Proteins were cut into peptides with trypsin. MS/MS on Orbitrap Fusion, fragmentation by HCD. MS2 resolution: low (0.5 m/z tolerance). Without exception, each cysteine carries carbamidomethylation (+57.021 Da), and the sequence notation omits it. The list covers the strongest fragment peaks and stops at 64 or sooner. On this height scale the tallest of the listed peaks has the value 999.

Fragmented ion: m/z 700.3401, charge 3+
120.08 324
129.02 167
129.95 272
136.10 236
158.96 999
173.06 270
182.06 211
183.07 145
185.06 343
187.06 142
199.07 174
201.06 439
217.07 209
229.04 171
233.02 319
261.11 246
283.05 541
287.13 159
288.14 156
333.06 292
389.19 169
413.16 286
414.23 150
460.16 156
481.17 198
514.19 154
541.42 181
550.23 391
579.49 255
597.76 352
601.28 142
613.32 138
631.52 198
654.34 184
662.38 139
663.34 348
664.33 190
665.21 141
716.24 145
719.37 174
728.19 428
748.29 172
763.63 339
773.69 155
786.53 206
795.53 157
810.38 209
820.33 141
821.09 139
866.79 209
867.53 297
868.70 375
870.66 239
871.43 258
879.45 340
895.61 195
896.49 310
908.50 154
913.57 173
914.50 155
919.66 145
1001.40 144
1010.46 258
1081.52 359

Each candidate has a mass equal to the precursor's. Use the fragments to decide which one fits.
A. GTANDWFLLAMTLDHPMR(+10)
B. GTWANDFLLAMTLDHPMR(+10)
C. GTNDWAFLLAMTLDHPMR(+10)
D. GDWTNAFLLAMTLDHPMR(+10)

D = GDWTNAFLLAMTLDHPMR(+10).

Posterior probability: 99%
Fragment assignments: 158.96 = imm(W); 728.19 = y(12)^2; 550.23 = y(4); 1081.52 = y(9); 597.76 = y(10)^2; 185.06 = y(1); 879.45 = y(7); 763.63 = y(13)^2; 120.08 = imm(F); 413.16 = y(3); 173.06 = b(2); 871.43 = y(15)^2; 1010.46 = y(8); 654.34 = y(11)^2; 541.42 = y(9)^2; 460.16 = b(4); 820.33 = y(14)^2